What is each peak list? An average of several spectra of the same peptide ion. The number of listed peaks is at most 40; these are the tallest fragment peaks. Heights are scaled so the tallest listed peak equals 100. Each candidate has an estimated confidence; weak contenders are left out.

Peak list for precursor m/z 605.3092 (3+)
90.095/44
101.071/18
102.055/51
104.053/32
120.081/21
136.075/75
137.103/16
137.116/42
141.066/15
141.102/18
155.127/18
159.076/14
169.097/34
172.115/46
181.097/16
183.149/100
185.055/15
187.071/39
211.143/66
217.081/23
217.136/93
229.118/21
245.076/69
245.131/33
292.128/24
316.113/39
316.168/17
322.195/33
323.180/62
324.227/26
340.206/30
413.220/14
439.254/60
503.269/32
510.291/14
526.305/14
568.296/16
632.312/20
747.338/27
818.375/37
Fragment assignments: 155.13: y1 +K(+8) | 340.21: y3 +QG | 503.27: y4 +Y | 632.31: y5 +E | 747.34: y6 +D | 818.38: y7 +A | 245.13: b2 +MI | 316.17: b3 +A | 413.22: b4 +P | 526.31: b5 +I | 137.12: y1-H2O | 322.20: y3-H2O | 323.18: y3-NH3 | 217.14: a2 | 316.11: int(ADE) | 324.23: int(PIL) | 439.25: int(PILD) | 568.30: int(PILDE) | 101.07: imm Q | 102.06: imm E | 104.05: imm M | 136.08: imm Y
Match: MIAPILDEIADEYQGK(+8), probability 0.99
Monoisotopic mass: 1812.9059 Da
Explained intensity: 57%
Cleavages seen: 10 of 15
Protein: Thioredoxin 1 (trxA, P0AA25)
Location: 38-53
Protein's organism: Escherichia coli
Residues the ladder does not order: M1-I2, L6-I9, Q14-G15

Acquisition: The sample derives from Escherichia coli. Method used for fragmentation: HCD.